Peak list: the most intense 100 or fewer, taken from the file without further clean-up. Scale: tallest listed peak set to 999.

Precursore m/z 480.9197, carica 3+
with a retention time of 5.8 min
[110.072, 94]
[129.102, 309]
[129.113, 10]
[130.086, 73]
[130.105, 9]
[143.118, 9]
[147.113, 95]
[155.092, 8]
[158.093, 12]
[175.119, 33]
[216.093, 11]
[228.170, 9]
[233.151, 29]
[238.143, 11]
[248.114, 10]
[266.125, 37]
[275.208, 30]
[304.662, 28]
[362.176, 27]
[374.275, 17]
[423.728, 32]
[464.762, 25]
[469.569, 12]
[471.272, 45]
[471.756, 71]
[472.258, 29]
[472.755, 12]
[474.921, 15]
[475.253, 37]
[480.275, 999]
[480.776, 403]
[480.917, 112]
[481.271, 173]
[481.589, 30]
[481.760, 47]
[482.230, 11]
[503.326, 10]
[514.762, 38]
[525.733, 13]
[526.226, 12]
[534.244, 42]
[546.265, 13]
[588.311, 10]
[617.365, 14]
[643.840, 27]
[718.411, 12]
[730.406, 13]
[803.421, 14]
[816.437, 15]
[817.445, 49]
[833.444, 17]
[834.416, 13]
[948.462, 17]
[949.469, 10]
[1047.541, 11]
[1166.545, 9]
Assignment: HQKVDDTNEVKK (confident)
PTMs: none; Elemental formula: C60H101N19O22; Calculated mass: 1439.7369 Da; Mass error: +0.3 ppm; Matched intensity: 30%; Backbone bonds with an ion: 10 of 11; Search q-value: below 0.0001; Protein match: Apolipophorins (100120378, A0A7M7G5E8); Observed mass: 1439.737 Da; Residues the ladder does not order: H1-Q2
Annotation: 129.102 y1-18, 147.113 y1, 110.072 H immonium, 130.086 y1-17, 534.244 b9^2, 266.125 b2, 475.253 precursor-17^3, 275.208 y2, 304.662 b5^2, 643.840 y11-17^2, 362.176 b6^2, 833.444 y7, 948.462 y8, 374.275 y3, 474.921 precursor-18^3, 617.365 y5, 525.733 b9-17^2, 718.411 y6, 1047.541 y9, 238.143 b4-18^2, 248.114 b2-18, 588.311 y10^2, 949.469 y8 isotope, 503.326 y4, 1166.545 b10, 228.170 internal-KV, 130.105 y1-18 isotope

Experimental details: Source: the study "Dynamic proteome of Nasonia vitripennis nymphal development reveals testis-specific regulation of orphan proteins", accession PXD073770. The sample derives from Nasonia vitripennis. For digestion, trypsin was used. For these measurements the instrument was Q Exactive HF.